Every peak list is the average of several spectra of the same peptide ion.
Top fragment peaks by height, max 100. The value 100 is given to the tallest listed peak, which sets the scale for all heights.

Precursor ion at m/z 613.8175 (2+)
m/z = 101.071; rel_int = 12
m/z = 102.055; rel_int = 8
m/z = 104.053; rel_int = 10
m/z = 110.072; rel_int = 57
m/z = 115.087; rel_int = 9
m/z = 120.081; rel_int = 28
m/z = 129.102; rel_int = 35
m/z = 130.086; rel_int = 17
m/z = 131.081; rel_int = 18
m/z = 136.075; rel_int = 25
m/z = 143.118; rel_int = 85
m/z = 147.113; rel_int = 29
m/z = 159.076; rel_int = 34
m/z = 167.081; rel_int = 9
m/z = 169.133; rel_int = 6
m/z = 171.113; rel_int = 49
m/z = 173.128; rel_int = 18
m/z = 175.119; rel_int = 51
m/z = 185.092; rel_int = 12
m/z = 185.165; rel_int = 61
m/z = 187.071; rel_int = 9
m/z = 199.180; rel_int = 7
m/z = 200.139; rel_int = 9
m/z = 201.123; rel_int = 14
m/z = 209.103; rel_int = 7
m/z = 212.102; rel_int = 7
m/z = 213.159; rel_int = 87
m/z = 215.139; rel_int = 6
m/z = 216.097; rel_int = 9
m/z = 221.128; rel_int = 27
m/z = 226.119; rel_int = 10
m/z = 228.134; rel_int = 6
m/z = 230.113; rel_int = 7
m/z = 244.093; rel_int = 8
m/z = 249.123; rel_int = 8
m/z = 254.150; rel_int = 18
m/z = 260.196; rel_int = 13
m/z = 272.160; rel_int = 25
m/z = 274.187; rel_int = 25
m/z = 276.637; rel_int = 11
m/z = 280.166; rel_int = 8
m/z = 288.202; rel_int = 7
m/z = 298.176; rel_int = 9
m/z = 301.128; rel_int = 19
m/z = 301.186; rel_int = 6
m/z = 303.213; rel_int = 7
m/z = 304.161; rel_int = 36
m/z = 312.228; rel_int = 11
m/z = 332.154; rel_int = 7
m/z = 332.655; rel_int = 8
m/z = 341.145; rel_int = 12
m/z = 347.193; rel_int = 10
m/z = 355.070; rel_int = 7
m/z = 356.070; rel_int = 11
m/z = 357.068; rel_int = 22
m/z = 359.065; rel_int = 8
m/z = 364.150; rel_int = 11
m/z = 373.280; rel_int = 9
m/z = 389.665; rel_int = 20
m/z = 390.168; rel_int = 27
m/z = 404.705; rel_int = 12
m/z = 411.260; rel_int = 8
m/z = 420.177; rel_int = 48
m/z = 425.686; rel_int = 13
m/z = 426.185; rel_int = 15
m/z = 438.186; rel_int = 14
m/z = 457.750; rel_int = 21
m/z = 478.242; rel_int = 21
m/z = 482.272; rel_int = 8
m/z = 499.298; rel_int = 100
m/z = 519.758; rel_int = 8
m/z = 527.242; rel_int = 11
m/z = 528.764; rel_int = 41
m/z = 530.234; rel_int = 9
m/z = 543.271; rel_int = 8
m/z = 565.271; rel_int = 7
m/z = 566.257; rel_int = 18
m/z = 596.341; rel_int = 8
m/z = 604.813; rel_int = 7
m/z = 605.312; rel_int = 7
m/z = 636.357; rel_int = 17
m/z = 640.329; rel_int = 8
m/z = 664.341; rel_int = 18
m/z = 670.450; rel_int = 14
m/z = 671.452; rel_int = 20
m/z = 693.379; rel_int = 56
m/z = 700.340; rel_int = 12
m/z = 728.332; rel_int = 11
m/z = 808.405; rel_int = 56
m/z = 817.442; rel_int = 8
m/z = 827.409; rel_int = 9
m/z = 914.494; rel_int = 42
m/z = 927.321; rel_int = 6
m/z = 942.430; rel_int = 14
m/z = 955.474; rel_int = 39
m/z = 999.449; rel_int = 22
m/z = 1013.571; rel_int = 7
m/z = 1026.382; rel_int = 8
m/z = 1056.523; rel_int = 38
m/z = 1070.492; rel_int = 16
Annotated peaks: 175.12: y1 +R; 288.20: y2 +L; 499.30: y4 +PN; 636.36: y5 +H; 693.38: y6 +G; 347.19: y6^2; 808.41: y7 +D; 404.71: y7^2; 955.47: y8 +F; 478.24: y8^2; 1056.52: y9 +T; 528.76: y9^2; 171.11: b2 +GI; 272.16: b3 +T; 728.33: b7; 482.27: y4-17; 519.76: y9-18^2; 254.15: b3-18; 143.12: a2; 700.34: a7; 604.81: prec-18^2; 364.15: int TFD; 110.07: imm H; 120.08: imm F; 605.31: prec-18^2 iso1
Proposed peptide: GITFDGHPNLR (99%)
Mods: none
Molecular formula: C54H83N17O16
Intensity explained: 40%
Protein's organism: Escherichia coli
Order taken from the database: G1-I2, P8-N9

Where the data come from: The sample is from Escherichia coli. The method of fragmentation was HCD.